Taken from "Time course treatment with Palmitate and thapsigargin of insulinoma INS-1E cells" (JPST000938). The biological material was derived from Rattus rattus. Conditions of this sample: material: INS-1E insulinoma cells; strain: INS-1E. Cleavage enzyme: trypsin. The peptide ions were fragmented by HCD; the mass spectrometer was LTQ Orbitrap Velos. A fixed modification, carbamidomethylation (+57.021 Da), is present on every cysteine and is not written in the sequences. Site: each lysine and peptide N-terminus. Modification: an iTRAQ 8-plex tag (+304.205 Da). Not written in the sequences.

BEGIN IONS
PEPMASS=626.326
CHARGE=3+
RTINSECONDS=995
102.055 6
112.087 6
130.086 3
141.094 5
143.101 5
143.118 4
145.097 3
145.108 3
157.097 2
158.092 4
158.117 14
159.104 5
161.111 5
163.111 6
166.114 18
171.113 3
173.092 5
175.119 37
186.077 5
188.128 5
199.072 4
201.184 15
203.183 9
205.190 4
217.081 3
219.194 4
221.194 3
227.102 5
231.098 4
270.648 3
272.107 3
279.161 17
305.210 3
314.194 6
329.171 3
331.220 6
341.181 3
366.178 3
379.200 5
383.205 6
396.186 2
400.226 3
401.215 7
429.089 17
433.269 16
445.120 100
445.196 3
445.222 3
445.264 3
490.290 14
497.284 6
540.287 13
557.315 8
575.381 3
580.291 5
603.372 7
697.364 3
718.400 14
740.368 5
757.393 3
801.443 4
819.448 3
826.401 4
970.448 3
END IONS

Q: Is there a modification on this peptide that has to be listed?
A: Negative.

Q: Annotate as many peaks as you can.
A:
  175.119 y_1 +R
  331.220 y_2 +R
  166.114 y_2²⁺
  557.315 y_4 +PE
  279.161 y_4²⁺
  757.393 y_6 +AE
  379.200 y_6²⁺
  580.291 y_10²⁺
  433.269 b_1 +Q
  490.290 b_2 +G
  603.372 b_3 +L
  718.400 b_4 +D
  819.448 b_5 +T
  158.092 y_1-NH3
  314.194 y_2-NH3
  540.287 y_4-NH3
  270.648 y_4-NH3²⁺
  740.368 y_6-NH3
  970.448 y_8-NH3
  801.443 b_5-H2O
  575.381 a_3
  383.205 int(PER)
  102.055 E immonium
  112.087 R-NH3 immonium
  305.210 tag ion

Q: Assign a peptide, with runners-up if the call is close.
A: QGLDTATEAEPERR [99%]

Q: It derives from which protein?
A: Family with sequence similarity 83, member H (Fam83h, A0A0G2K8J4, Rattus norvegicus), residues 774 to 787.

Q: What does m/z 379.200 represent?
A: The ion at m/z 379.200 is y_6²⁺, corresponding to the last 6 residues (AEPERR), charge 2+.

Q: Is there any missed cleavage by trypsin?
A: 1 missed, following R13.

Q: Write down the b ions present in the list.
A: b1, b2, b3, b4 and b5.